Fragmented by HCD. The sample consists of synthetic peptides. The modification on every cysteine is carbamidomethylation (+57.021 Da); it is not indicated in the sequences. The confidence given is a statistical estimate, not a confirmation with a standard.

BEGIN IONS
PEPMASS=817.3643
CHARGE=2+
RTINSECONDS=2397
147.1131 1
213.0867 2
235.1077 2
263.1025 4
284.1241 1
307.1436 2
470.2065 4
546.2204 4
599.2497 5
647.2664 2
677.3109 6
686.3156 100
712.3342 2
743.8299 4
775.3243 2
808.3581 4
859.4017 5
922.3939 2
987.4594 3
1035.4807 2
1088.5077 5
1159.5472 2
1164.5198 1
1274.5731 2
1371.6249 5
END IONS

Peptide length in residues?
13 residues in total.

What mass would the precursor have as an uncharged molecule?
1632.714 Da = 2 × (m/z − 1.00728).

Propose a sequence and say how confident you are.
FDPDATQFIEYCK (confidence 0.99)

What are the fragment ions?
- 686.3156: y11 2+
- 677.3109: y11-H2O 2+
- 1088.5077: y8
- 599.2497: y4
- 1371.6249: y11
- 859.4017: y6
- 263.1025: b2
- 546.2204: b5
- 743.8299: y12 2+
- 808.3581: parent-H2O 2+
- 470.2065: y3
- 987.4594: y7
- 712.3342: y5
- 1159.5472: y9
- 307.1436: y2
- 647.2664: b6
- 1035.4807: b9
- 235.1077: a2
- 775.3243: b7
- 213.0867: int(DP)
- 1274.5731: y10
- 922.3939: b8
- 284.1241: int(PDA)
- 1164.5198: b10
- 147.1131: y1

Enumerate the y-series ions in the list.
y1, y2, y3, y4, y5, y6, y7, y8, y9, y10, y11 and y12.